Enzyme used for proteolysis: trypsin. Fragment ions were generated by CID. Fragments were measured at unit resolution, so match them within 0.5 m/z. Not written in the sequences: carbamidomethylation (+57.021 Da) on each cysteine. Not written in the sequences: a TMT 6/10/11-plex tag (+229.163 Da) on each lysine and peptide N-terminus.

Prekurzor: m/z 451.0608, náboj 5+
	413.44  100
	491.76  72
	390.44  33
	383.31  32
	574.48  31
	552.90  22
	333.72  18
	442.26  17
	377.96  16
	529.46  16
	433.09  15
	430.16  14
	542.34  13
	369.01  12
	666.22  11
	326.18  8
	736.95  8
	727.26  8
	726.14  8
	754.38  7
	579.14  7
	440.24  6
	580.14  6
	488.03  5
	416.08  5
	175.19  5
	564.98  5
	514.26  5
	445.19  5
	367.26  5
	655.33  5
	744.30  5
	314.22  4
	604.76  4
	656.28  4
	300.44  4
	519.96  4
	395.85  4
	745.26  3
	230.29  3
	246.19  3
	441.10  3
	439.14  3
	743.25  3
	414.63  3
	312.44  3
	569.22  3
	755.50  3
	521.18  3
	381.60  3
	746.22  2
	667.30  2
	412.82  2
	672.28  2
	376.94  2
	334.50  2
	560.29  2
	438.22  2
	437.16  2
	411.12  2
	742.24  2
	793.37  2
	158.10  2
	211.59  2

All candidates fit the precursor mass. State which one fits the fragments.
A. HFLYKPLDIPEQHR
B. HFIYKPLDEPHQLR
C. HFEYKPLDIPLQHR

A, namely HFLYKPLDIPEQHR. Compare the matched b and y ions: 24 for A, 18 for B and 10 for C.

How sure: firm, 99%
Annotation:
175.19,y1
333.72,y5^2
367.26,b1
369.01,y9^3
390.44,y6^2
440.24,y3
491.76,b8^3
514.26,b2
529.46,b9^3
542.34,y11^3
552.90,y9^2
569.22,y4
574.48,b5^2
666.22,y5
667.30,y5 13C
736.95,b8^2